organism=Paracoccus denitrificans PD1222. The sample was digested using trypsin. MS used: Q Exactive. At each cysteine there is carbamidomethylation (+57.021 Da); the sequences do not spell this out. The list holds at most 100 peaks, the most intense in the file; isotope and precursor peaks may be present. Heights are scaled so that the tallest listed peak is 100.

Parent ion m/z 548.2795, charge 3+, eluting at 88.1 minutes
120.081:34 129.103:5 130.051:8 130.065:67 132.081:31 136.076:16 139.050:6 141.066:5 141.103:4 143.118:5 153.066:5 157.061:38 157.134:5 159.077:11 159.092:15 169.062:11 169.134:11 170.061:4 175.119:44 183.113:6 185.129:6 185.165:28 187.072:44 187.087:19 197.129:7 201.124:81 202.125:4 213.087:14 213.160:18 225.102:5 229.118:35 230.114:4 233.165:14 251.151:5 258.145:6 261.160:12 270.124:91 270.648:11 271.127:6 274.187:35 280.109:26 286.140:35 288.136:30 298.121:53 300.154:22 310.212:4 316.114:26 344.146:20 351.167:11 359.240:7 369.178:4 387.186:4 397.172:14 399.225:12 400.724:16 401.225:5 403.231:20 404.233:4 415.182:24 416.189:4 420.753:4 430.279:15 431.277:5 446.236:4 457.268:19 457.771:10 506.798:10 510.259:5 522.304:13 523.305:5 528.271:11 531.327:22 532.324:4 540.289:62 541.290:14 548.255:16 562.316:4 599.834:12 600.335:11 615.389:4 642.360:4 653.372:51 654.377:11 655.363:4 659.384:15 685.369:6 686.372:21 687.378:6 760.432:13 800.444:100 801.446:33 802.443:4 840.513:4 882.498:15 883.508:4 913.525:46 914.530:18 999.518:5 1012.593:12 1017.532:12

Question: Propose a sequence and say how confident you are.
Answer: EWEGEVIFLHEVR (high)

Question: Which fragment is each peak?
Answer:
y1: 175.119
y2: 274.187
y3: 403.231
y4: 540.289
y4²⁺: 270.648
y5: 653.372
y6: 800.444
y6²⁺: 400.724
y7: 913.525
y7²⁺: 457.268
y8: 1012.593
y8²⁺: 506.798
y10²⁺: 599.834
y9-H2O²⁺: 562.316
b2-H2O: 298.121
a2: 288.136
int GEV: 286.140
int EGE: 316.114
int GEVI: 399.225
imm(F): 120.081
imm(W): 159.092
y6²⁺+i: 401.225
y3+i: 404.233
y7²⁺+i: 457.771
y4+i: 541.290
y10²⁺+i: 600.335
y5+i: 654.377
y6+i: 801.446
y6+2i: 802.443
y7+i: 914.530
Further peaks fit a co-eluting peptide: DLDALVEQTQTAALR [z=3] - b2 229.118, b3 344.146, y3 359.240, b4 415.182, y4 430.279, b5 528.271, y5 531.327, y6 659.384, y7 760.432, y9 1017.532